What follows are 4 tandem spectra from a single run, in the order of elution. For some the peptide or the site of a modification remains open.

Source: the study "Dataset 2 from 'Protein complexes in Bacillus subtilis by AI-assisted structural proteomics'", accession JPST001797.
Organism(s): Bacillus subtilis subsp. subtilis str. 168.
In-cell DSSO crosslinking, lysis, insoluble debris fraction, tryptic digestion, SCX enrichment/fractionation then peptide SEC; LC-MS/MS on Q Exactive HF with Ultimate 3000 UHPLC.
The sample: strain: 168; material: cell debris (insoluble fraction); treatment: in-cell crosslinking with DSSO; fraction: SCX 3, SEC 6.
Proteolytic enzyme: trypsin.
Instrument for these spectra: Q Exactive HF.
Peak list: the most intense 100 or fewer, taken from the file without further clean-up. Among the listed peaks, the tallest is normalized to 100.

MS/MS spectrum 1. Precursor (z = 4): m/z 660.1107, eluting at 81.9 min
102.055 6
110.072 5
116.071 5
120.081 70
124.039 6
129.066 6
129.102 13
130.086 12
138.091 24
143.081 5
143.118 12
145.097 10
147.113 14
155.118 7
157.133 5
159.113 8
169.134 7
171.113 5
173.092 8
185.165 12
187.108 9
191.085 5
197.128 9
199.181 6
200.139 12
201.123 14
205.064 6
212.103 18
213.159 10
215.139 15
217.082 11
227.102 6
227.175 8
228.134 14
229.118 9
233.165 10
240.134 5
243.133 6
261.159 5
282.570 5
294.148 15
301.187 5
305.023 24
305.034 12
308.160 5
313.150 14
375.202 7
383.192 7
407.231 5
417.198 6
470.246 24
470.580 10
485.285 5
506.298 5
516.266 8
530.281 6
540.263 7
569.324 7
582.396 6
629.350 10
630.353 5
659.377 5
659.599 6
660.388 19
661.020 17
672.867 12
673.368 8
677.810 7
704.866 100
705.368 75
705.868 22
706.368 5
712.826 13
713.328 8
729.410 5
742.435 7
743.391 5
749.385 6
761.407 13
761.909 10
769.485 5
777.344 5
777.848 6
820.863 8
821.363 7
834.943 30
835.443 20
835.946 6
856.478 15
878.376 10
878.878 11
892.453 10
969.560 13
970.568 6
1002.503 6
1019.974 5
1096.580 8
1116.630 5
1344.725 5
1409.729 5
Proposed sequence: VSSELLINIFIPNTPLHDGAVIM[Oxidation]K 99%
Assigned peaks: 102.055 (Imm-E), 110.072 (Imm-H), 120.081 (Imm-F), 129.102 (y1-H2O), 130.086 (y1-NH3), 147.113 (y1), 159.113 (a2), 187.108 (b2), 228.134 (internal GAV), 294.148 (y2), 313.150 (internal PNT), 375.202 (internal NIF), 407.231 (y3), 417.198 (internal SSEL), 470.246 (y13^3+), 470.580 (y13^3+ M+1), 506.298 (y4), 516.266 (b5), 629.350 (b6), 630.353 (b6 M+1), 672.867 (y13-CH4SO^2+), 673.368 (y13-CH4SO^2+ M+1), 704.866 (y13^2+), 705.368 (y13^2+ M+1), 705.868 (y13^2+ M+2), 706.368 (y13^2+ M+3), 729.410 (y14-CH4SO^2+), 742.435 (b7), 749.385 (y7), 761.407 (y14^2+), 761.909 (y14^2+ M+1), 834.943 (y15^2+), 835.443 (y15^2+ M+1), 835.946 (y15^2+ M+2), 856.478 (b8), 969.560 (b9), 970.568 (b9 M+1), 1096.580 (y10), 1116.630 (b10), 1344.725 (y13-CH4SO)

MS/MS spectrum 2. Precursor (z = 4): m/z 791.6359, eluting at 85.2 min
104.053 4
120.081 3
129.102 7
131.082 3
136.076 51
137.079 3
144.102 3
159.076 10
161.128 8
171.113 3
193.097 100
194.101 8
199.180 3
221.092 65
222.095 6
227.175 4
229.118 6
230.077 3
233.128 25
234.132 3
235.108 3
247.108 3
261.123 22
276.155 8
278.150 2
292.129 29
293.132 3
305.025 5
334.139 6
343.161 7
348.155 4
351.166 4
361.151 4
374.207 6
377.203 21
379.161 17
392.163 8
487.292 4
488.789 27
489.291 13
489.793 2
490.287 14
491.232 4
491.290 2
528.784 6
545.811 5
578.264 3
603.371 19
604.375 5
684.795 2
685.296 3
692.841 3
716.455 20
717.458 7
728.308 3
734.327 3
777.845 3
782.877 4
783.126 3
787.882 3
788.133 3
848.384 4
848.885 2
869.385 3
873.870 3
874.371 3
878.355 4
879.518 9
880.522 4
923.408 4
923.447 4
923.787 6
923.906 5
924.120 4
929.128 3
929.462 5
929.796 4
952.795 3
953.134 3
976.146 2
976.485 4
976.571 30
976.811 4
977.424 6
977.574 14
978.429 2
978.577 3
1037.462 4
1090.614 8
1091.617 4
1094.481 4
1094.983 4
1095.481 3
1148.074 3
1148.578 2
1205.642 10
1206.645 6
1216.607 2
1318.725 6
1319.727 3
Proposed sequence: GYASPYMVTDSDKMEAVLENPYILITDK 90%
Assigned peaks: 104.053 (Imm-M), 129.102 (y1-H2O), 131.082 (internal AS-CO), 136.076 (Imm-Y), 137.079 (Imm-Y M+1), 159.076 (internal AS), 171.113 (internal AV), 193.097 (a2), 194.101 (a2 M+1), 199.180 (internal IL-CO), 221.092 (b2), 222.095 (b2 M+1), 227.175 (internal IL), 233.128 (internal PY-CO), 234.132 (internal PY-CO M+1), 235.108 (internal YA), 261.123 (internal PY), 292.129 (b3), 293.132 (b3 M+1), 348.155 (internal SPY), 351.166 (a4), 361.151 (b4-H2O), 374.207 (internal PYI), 379.161 (b4), 392.163 (internal PYM), 487.292 (internal PYIL), 491.232 (internal PYMV), 869.385 (b8), 873.870 (b16^2+), 874.371 (b16^2+ M+1), 923.408 (b17^2+), 923.906 (b17^2+ M+1), 929.128 (y24^3+), 929.462 (y24^3+ M+1), 929.796 (y24^3+ M+2), 1148.074 (y20^2+), 1148.578 (y20^2+ M+1), 1205.642 (y10), 1206.645 (y10 M+1), 1318.725 (y11), 1319.727 (y11 M+1)

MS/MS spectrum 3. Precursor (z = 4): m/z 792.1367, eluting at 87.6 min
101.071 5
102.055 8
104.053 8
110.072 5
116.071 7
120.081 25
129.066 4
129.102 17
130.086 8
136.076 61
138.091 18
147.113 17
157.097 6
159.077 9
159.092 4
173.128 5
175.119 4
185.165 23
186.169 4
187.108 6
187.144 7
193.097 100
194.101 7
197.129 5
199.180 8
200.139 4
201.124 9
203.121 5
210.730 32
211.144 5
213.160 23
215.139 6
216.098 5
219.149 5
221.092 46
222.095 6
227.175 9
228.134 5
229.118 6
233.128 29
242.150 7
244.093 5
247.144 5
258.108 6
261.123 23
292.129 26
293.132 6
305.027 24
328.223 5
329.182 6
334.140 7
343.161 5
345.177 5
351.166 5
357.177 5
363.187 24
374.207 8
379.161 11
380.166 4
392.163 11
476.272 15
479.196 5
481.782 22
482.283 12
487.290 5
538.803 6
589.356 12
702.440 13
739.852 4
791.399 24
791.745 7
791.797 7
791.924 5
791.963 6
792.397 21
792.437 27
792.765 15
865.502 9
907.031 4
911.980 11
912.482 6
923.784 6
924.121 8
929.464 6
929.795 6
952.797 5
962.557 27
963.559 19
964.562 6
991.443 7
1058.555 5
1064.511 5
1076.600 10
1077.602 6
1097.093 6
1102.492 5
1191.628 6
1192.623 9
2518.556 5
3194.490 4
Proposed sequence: GYASPYM[Oxidation]VTDSDKMEAVLDNPYILITDK 50%; alternatively GYASPYMVTDSDKM[Oxidation]EAVLDNPYILITDK 40%
Assigned peaks, taking the likeliest candidate: 102.055 (Imm-E), 104.053 (Imm-M), 129.102 (y1-H2O), 130.086 (y1-NH3), 136.076 (Imm-Y), 147.113 (y1), 159.077 (internal AS), 173.128 (internal VT-CO), 185.165 (internal VL-CO), 186.169 (internal VL-CO M+1), 187.144 (internal IT-CO), 193.097 (a2), 194.101 (a2 M+1), 197.129 (internal IT-H2O), 199.180 (internal IL-CO), 201.124 (internal VT), 213.160 (internal VL), 215.139 (internal IT), 221.092 (b2), 222.095 (b2 M+1), 227.175 (internal IL), 229.118 (internal LD), 233.128 (internal PY-CO), 261.123 (internal PY), 292.129 (b3), 293.132 (b3 M+1), 328.223 (internal LIT), 343.161 (internal LDN), 345.177 (y3-H2O), 351.166 (a4), 363.187 (y3), 374.207 (internal PYI), 379.161 (b4), 380.166 (b4 M+1), 476.272 (y4), 481.782 (y8^2+), 482.283 (y8^2+ M+1), 487.290 (internal PYIL), 538.803 (y9^2+), 589.356 (y5), 702.440 (y6), 865.502 (y7), 962.557 (y8), 963.559 (y8 M+1), 964.562 (y8 M+2), 1076.600 (y9), 1077.602 (y9 M+1), 1191.628 (y10)

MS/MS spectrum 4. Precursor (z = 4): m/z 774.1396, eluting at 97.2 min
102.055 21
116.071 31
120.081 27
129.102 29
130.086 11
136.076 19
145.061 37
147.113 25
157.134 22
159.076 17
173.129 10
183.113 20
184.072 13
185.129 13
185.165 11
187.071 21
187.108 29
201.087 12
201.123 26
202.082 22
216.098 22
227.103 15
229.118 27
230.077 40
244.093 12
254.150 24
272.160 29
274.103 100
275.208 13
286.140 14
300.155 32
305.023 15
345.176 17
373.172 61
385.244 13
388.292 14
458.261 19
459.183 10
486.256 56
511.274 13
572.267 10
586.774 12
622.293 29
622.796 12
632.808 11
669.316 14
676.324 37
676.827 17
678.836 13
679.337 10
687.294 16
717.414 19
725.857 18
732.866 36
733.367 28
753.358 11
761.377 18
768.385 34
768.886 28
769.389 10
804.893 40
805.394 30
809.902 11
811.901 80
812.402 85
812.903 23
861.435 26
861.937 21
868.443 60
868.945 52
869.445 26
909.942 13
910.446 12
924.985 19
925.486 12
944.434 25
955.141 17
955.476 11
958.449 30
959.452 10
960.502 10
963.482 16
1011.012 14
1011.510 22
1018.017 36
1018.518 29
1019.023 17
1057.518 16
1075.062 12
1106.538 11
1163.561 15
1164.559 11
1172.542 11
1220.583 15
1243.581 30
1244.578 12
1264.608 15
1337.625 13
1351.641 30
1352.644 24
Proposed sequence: SGEVLSQNEIDALLSAISTGEM[Oxidation]DAEELKK 90%
Assigned peaks: 102.055 (Imm-E), 129.102 (y1-H2O), 130.086 (y1-NH3), 145.061 (b2), 147.113 (y1), 254.150 (internal LSA-H2O), 272.160 (internal LSA), 274.103 (b3), 275.208 (y2), 286.140 (internal GEV), 300.155 (internal IDA), 345.176 (a4), 373.172 (b4), 385.244 (internal ALLS), 388.292 (y3), 458.261 (a5), 459.183 (internal SQNE), 486.256 (b5), 717.414 (y6), 944.434 (b9), 1057.518 (b10), 1172.542 (b11), 1243.581 (b12), 1244.578 (b12 M+1)